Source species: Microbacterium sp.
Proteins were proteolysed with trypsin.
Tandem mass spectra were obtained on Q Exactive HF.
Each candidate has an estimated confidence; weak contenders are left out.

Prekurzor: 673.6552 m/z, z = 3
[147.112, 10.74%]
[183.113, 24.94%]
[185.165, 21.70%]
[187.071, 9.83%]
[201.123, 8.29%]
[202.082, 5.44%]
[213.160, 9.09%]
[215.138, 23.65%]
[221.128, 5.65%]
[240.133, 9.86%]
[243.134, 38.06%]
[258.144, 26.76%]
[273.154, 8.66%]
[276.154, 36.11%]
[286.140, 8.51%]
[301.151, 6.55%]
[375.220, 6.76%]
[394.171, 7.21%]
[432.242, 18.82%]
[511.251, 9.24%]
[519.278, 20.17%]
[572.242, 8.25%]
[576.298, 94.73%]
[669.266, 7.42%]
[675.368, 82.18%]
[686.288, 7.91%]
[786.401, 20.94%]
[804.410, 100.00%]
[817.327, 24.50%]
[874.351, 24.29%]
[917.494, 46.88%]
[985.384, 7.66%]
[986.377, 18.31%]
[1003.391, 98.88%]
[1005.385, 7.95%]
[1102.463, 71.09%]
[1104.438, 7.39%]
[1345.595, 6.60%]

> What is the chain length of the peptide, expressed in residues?
19 residues in total.

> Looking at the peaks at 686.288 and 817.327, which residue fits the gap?
The residue matching the gap of 131.039 is methionine (M), residue mass 131.040.

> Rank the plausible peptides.
TFGHENMGEVIEVGSGVEK - confident, 99%

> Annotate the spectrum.
y(1) 147.11; internal-VI-CO 185.17; internal-GE 187.07; internal-GSG 202.08; internal-VI 213.16; internal-IE-CO 215.14; a(2) 221.13; internal-IE 243.13; y(2)-H2O 258.14; y(2) 276.15; internal-GEV 286.14; internal-VGSG 301.15; y(3) 375.22; y(4) 432.24; y(5) 519.28; b(5) 572.24; y(6) 576.30; b(6)-NH3 669.27; y(7) 675.37; b(6) 686.29; y(8)-H2O 786.40; y(8) 804.41; b(7) 817.33; b(8) 874.35; y(9) 917.49; b(9)-H2O 985.38; b(9)-NH3 986.38; b(9) 1003.39; b(10) 1102.46

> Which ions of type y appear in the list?
y1, y2, y3, y4, y5, y6, y7, y8 and y9.